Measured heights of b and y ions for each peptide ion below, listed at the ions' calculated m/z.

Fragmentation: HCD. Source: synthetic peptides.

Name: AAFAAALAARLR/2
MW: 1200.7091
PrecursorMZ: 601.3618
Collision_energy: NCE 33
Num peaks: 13
175.119 799 y1
290.150 999 b3
361.187 599 b4
432.224 400 b5
456.791 400 y9++
503.261 200 b6
530.325 599 y10++
565.843 200 y11++
586.378 400 y5
699.462 200 y6
770.500 400 y7
841.537 400 y8
912.574 200 y9

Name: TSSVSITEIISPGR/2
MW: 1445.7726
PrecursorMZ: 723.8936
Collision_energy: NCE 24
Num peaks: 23
175.119 30 y1
189.087 90 b2
276.119 70 b3
329.193 430 y3
375.187 110 b4
416.225 869 y4
462.219 80 b5
529.309 390 y5
536.803 10 y10++
575.304 80 b6
629.854 30 y12++
642.393 310 y6
676.351 40 b7
771.436 330 y7
805.394 40 b8
872.484 999 y8
918.478 90 b9
985.568 300 y9
1031.562 100 b10
1072.600 859 y10
1118.594 60 b11
1171.668 120 y11
1258.700 130 y12

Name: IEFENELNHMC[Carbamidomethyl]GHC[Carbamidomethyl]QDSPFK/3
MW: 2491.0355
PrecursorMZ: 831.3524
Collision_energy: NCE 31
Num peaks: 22
147.113 280 y1
243.134 999 b2
294.181 90 y2
390.202 80 b3
391.234 370 y3
478.266 639 y4
593.293 100 y5
683.771 70 y11++
752.300 190 y12++
809.321 260 y13++
865.863 110 y14++
881.382 230 y7
930.385 270 y15++
987.406 759 y16++
1018.441 70 y8
1051.927 430 y17++
1075.463 100 y9
1125.462 979 y18++
1189.983 320 y19++
1235.493 260 y10
1366.534 110 y11
1503.593 80 y12

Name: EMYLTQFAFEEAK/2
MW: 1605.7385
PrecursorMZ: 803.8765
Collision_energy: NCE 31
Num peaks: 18
147.113 90 y1
218.150 170 y2
261.090 779 b2
347.193 120 y3
424.154 450 b3
476.235 230 y4
535.761 30 y9++
537.238 50 b4
623.304 290 y5
638.285 30 b5
673.835 10 y11++
694.341 400 y6
766.344 20 b6
841.409 639 y7
969.468 360 y8
1070.515 999 y9
1183.599 380 y10
1346.663 230 y11

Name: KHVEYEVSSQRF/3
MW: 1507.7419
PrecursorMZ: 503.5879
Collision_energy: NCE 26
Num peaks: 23
166.086 20 y1
266.161 20 b2
269.143 40 y4++
312.659 170 y5++
322.187 30 y2
329.171 50 b5++
362.193 90 y6++
365.230 50 b3
393.693 400 b6++
443.227 390 b7++
450.246 120 y3
486.743 110 b8++
494.272 50 b4
508.246 10 y8++
537.278 350 y4
624.310 999 y5
657.336 60 b5
672.339 20 b11++
690.831 20 y11++
723.378 230 y6
786.378 400 b6
852.421 20 y7
885.446 100 b7

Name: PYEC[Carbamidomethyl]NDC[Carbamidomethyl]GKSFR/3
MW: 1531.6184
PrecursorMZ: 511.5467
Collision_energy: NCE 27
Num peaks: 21
175.119 40 y1
261.123 190 b2
297.672 30 y5++
322.187 30 y2
377.687 280 y6++
390.166 60 b3
409.219 220 y3
435.200 30 y7++
492.222 60 y8++
537.314 30 y4
550.197 20 b4
572.237 420 y9++
594.336 120 y5
636.758 909 y10++
664.240 10 b5
718.290 999 y11++
754.366 80 y6
779.266 80 b6
869.393 40 y7
983.436 50 y8
1143.467 30 y9

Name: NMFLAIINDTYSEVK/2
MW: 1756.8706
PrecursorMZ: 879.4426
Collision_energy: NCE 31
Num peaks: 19
147.113 60 y1
246.091 490 b2
246.181 70 y2
375.224 20 y3
393.159 999 b3
462.256 120 y4
506.243 210 b4
577.280 320 b5
625.319 80 y5
690.364 130 b6
726.367 130 y6
803.448 10 b7
841.394 120 y7
955.437 480 y8
1068.521 859 y9
1181.605 539 y10
1252.642 649 y11
1365.726 370 y12
1512.794 150 y13